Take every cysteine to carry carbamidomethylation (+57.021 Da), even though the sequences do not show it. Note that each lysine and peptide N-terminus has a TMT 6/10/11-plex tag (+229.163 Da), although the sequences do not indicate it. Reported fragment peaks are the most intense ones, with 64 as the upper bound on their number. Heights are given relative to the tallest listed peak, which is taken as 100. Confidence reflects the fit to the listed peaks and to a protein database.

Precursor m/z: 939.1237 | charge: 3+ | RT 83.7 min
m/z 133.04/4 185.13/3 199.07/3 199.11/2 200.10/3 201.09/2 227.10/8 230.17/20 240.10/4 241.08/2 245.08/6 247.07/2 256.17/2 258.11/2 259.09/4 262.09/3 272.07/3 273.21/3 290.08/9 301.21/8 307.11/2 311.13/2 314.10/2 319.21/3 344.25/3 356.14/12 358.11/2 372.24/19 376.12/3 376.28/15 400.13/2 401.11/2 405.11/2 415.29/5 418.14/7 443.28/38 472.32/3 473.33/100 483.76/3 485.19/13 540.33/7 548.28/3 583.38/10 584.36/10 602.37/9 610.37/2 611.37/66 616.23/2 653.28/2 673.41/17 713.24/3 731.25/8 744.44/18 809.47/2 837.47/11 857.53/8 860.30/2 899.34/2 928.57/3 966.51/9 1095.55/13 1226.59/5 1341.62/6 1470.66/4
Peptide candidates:
* AAAPAPEEEMDECEQALAAEPK (very strong)
Elemental formula: C113[13C]8H193N27[15N]2O43S2 | Calculated mass: 2814.3458 Da | Error: +1.2 ppm | Measured neutral mass: 2814.349 Da
Peak annotations:
y2	473.33
b5	611.37
b3	443.28
tag ion	230.17
b2	372.24
y5	744.44
y4	673.41
y1	376.28
b9	1095.55
PEEE internal	485.19
PEE internal	356.14
b7	837.47
a5	583.38
y3-18	584.36
y3	602.37
EC internal	290.08
b8	966.51
PEEEMD internal	731.25
b1	301.21
y6	857.53
PE internal	227.10
CEQ internal	418.14
b4	540.33
b11	1341.62
DE internal	245.08
b10	1226.59
a3	415.29
b12	1470.66
imm C(cam)	133.04
EQ-18 internal	240.10
EE internal	259.09
a2	344.25
EC-28 internal	262.09
AL internal	185.13
EC-18 internal	272.07
a1	273.21
EMD internal	376.12
y7	928.57
QA internal	200.10
MD internal	247.07
PE-28 internal	199.11
DEC internal	405.11
a7	809.47
CEQ-18 internal	400.13
PAPEEE internal	653.28
EMD-18 internal	358.11
ALA internal	256.17
EQ internal	258.11
EE-18 internal	241.08
PEEEM internal	616.23
AE internal	201.09

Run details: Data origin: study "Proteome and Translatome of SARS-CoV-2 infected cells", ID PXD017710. Sample organism: Homo sapiens. Recorded for this sample: run type: fraction series; material: cells; fraction: 1. Digestion enzyme: trypsin. Instrument: Q Exactive HF, HCD.